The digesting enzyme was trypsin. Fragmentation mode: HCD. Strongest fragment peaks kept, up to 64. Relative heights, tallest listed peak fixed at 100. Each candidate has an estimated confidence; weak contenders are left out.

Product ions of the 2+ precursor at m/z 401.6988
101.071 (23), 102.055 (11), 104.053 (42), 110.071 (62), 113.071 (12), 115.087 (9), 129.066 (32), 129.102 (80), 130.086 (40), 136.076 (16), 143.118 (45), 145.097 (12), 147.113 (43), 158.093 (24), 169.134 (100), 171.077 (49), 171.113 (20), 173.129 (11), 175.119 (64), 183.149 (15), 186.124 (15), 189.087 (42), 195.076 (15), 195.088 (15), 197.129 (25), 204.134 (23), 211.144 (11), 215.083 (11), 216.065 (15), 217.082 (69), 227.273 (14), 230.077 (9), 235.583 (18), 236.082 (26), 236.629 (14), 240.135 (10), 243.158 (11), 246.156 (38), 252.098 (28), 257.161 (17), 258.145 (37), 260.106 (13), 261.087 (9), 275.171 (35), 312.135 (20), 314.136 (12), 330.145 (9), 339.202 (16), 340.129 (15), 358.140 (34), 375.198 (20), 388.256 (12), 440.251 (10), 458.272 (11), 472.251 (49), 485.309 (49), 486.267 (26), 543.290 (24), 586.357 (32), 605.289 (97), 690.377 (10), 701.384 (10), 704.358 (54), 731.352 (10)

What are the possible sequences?
- AGMAPEAR (almost certain)

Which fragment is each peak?
101.071: a2
102.055: immonium E
104.053: immonium M
129.066: b2
158.093: y1-NH3
175.119: y1
236.629: y4 2+
246.156: y2
260.106: b3
375.198: y3
472.251: y4
543.290: y5
731.352: y7